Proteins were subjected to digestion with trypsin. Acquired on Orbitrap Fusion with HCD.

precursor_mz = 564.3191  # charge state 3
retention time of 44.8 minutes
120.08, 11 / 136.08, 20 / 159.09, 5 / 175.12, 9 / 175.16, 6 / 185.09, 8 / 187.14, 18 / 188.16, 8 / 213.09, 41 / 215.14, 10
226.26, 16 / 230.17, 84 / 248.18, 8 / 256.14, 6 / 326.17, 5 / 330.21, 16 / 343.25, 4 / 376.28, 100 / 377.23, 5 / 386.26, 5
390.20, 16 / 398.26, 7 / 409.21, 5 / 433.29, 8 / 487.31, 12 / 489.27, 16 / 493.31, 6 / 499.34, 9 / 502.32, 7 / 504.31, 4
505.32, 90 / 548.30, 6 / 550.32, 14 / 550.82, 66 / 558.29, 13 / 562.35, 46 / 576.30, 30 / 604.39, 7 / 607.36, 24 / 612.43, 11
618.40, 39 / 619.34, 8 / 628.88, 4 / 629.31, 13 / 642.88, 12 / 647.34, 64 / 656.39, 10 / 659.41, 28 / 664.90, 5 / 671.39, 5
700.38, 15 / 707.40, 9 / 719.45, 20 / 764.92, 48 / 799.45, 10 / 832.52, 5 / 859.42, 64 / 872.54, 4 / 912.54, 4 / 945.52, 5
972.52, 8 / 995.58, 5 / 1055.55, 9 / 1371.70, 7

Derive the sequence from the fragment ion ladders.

The precursor is at m/z 564.3191, its charge is 3+, and its neutral mass is 1689.935 Da.

y ladder, starting at 19.018 for water plus a proton, read from the C-terminus:
y1 376.28: +357.26 = K(+229.16)
y2 505.32: +129.04 = E
y3 618.40: +113.08 = L/I
y4 719.45: +101.05 = T
Step from the last y ion to MH+: 971.49 = a gap, left open

b series, N-terminal end first, starting from the mass of a proton (1.007):
b1 390.20: +389.19 = C(+57.02) with the terminal +229.16
b2 489.27: +99.07 = V
b3 576.30: +87.03 = S
b4 647.34: +71.04 = A
b6 859.42: +212.08 = a gap consistent with D + P

Across the two ladders, b 859.42 to the complement of y 719.45: 113.08 = L/I

These steps get as far as (tmt)-C(cam)VSA<gap 212.08>LTLEK(tmt), leaving the gaps open. Read L as L or I.

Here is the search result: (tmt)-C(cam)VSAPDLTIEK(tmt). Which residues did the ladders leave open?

212.08 = PD (calculated 212.080)
Its calculated mass is 1689.938 Da, and the precursor gives 1689.935.

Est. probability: 0.99
Assignments: 185.09 = internal-PD-CO, 187.14 = internal-LT-CO, 213.09 = internal-PD, 215.14 = internal-LT, 230.17 = whole tag, 326.17 = internal-PDL, 376.28 = y(1), 390.20 = b(1), 487.31 = y(2)-H2O, 489.27 = b(2), 505.32 = y(2), 558.29 = b(3)-H2O, 576.30 = b(3), 618.40 = y(3), 619.34 = a(4), 647.34 = b(4), 719.45 = y(4), 859.42 = b(6), 1055.55 = b(8)-H2O